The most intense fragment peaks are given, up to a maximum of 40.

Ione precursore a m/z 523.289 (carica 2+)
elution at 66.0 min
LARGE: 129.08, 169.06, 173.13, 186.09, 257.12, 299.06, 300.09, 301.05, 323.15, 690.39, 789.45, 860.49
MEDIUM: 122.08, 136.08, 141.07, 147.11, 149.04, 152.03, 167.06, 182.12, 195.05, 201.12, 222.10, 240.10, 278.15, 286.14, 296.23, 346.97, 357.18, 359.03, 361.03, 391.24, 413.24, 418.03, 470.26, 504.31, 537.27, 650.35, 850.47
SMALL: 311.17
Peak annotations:
147.11 y1+ +K
278.15 y2+ +M
391.24 y3+ +L
504.31 y4+ +I
690.39 y6+ +GE
789.45 y7+ +V
860.49 y8+ +A
186.09 b2+ +GQ
257.12 b3+ +A
169.06 b2-NH3+
240.10 b3-NH3+
286.14 VGE internal
357.18 AVGE internal
413.24 GEIL internal
First choice: GQAVGEILMK
Reliability: 99%
Modifications: none
Elemental formula: C45H80N12O14S
Intensity explained: 46%
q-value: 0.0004
Observed mass: 1044.563 Da

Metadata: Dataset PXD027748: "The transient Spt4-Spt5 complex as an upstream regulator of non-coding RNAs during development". The sample derives from Paramecium tetraurelia. Recorded for this sample: material: whole-cell extract; time: beginning of sexual cycle (meiosis); medium: WGP medium, then starved; extract: anti-FLAG immunoprecipitate. Digestion was done with trypsin. Data acquired on Q Exactive.